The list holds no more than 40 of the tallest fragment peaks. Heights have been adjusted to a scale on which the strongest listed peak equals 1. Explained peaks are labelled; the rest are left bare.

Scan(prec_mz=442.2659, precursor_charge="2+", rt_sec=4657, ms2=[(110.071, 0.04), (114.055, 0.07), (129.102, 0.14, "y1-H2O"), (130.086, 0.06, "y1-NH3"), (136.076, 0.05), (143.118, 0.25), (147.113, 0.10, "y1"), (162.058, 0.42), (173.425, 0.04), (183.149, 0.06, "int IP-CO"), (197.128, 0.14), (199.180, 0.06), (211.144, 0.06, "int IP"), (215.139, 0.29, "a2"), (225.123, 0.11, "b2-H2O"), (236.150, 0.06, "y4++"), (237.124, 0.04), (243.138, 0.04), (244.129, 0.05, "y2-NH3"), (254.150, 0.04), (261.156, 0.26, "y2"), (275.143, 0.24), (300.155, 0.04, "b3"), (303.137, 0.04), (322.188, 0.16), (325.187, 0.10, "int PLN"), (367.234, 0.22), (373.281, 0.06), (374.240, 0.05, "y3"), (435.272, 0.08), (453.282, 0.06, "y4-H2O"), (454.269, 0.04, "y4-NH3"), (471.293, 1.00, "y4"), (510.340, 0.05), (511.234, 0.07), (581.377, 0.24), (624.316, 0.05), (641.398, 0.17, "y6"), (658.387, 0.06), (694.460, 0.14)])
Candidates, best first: {"ELGIPLNK": "near certain, 99%"}
Chemical formula: C40H70N10O12
Calculated mass: 882.5175 Da
Error: -0.2 ppm
Observed mass: 882.517 Da
Order not shown by the fragments: E1-L2

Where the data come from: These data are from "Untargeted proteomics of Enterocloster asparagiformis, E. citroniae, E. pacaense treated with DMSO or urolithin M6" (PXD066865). Protease used: trypsin. Measurements were performed with Orbitrap Fusion as the instrument.